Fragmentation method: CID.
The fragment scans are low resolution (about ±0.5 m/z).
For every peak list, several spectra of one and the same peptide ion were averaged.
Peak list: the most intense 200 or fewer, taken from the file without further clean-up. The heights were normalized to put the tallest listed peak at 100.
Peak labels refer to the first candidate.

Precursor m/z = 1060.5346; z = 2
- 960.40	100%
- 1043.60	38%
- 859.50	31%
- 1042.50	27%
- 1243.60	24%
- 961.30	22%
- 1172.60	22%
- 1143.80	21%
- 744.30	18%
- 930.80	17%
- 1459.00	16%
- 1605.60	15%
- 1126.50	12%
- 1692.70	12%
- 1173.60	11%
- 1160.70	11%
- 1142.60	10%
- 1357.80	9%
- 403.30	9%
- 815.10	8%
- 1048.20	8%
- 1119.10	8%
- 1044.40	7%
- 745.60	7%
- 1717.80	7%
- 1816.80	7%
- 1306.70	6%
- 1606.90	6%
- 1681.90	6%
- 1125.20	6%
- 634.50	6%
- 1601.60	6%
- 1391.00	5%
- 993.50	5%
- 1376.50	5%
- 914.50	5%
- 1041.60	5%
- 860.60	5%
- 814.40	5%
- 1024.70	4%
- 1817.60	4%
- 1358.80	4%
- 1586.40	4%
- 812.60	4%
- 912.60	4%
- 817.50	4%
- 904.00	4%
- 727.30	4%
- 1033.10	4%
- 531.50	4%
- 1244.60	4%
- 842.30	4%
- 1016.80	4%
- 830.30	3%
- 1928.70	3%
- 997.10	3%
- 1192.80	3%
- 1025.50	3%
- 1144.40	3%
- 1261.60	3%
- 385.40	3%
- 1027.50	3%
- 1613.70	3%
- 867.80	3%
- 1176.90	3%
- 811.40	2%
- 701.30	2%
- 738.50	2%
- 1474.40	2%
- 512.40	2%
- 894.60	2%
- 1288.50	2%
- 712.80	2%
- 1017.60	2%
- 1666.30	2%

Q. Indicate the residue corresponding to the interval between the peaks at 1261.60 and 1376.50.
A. The match is aspartate (D): gap 114.90, residue mass 115.03.

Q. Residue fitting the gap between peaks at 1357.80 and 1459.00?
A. Gap: 101.20 | Match: threonine (T) | Residue mass: 101.05

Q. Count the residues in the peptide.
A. 19 amino acid residues.

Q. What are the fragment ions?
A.
mz,ion
403.30,y3 +VER
744.30,y6 +NQV
859.50,y7 +D
960.40,y8 +T
1172.60,y10 +LV
1243.60,y11 +A
1357.80,y12 +N
1459.00,y13 +T
1605.60,y14 +F
1692.70,y15 +S
1160.70,b11
1261.60,b12 +T
1376.50,b13 +D
1717.80,b16 +NQV
1816.80,b17 +V
727.30,y6-NH3
842.30,y7-NH3
1041.60,y9-H2O
1042.50,y9-NH3
1043.60,b10-H2O
1142.60,b11-H2O
1601.60,b15-NH3
860.60,y7 isotope
961.30,y8 isotope
1173.60,y10 isotope
1358.80,y12 isotope

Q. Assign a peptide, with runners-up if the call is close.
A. ENALSFTNALVTDNQVVER 99%

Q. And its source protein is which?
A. Protein transport protein use1 (use1, O13785), residues 146 to 164.

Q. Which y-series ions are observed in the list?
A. y3, y6, y7, y8, y10, y11, y12, y13, y14 and y15.

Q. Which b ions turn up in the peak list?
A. b11, b12, b13, b16 and b17.